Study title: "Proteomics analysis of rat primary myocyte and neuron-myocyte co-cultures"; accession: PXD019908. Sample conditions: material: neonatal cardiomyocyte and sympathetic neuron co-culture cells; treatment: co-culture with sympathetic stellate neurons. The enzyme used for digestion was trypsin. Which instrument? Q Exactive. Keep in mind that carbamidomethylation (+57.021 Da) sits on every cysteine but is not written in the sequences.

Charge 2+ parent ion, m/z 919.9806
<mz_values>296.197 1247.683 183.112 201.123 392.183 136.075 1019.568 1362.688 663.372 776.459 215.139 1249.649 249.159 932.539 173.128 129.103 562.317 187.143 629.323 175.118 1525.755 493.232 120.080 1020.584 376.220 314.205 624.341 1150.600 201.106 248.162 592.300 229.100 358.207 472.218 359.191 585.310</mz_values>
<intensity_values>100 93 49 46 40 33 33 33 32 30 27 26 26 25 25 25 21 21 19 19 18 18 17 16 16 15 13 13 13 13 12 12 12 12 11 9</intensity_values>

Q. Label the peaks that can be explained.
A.
y2	248.162
y3	376.220
y5	562.317
y6	663.372
y7	776.459
y9	932.539
y10	1019.568
y11	1150.600
y12	1247.683
y12²⁺	624.341
y13	1362.688
y14	1525.755
b2	201.123
b3	314.205
b5	592.300
y1-H2O	129.103
y3-H2O	358.207
y3-NH3	359.191
b2-H2O	183.112
b3-H2O	296.197
a2	173.128
internal TL-CO	187.143
internal PM-CO	201.106
internal TL	215.139
internal PM	229.100
internal LYD	392.183
internal PMSGV	472.218
internal TLYD	493.232
internal PMSGVL	585.310
immonium Y	136.075

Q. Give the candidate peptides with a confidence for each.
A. VTLYDPMSGVLTSVQTK 99%

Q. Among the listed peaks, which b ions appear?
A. b2, b3 and b5.

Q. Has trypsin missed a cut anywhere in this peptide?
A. Zero.

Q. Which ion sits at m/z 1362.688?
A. mz=1362.688; ion=y13; description=the last 13 residues (DPMSGVLTSVQTK), charge 1+